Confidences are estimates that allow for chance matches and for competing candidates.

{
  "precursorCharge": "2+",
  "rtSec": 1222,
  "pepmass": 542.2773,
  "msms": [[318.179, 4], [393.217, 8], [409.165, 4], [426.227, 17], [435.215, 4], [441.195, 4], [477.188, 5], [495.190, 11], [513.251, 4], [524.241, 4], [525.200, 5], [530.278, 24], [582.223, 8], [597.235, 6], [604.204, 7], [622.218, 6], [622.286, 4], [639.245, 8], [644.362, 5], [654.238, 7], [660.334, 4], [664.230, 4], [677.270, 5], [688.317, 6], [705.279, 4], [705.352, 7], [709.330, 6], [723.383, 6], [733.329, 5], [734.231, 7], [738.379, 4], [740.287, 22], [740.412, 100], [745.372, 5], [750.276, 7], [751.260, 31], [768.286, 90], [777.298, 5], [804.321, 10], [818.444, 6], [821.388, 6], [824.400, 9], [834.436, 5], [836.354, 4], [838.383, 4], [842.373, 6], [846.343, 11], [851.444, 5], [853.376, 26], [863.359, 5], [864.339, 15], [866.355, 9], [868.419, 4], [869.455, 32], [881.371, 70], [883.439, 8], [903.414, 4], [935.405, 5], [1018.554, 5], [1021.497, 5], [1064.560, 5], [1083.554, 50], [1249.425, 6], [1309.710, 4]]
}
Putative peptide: DVEPIHAFR (confidence 99%)
PTMs: none
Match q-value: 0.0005
Species: Homo sapiens
Neutral mass: 1082.540 Da
Labelled peaks:
y_3	393.217
y_4	530.278
y_6	740.412
y_7	869.455
b_4	441.195
y_4-NH3	513.251
y_6-NH3	723.383
y_7-H2O	851.444
y_7-H2O++	426.227
precursor	1083.554
Looks chimeric with: NENHSGELW [z=2] - y_2 318.179, b_4 495.190, b_5 582.223, b_6 639.245, b_7 768.286, y_7 842.373, b_8 881.371

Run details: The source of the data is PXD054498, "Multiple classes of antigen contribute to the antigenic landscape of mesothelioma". Species sampled: Homo sapiens. The sample: material: pleural effusion cells; clinical group: epithelioid malignant pleural mesothelioma; extract: HLA class I peptides (W6/32 immunoprecipitation). Enzyme: none (no digestion step). Acquisition was done on Bruker Daltonics timsTOF series.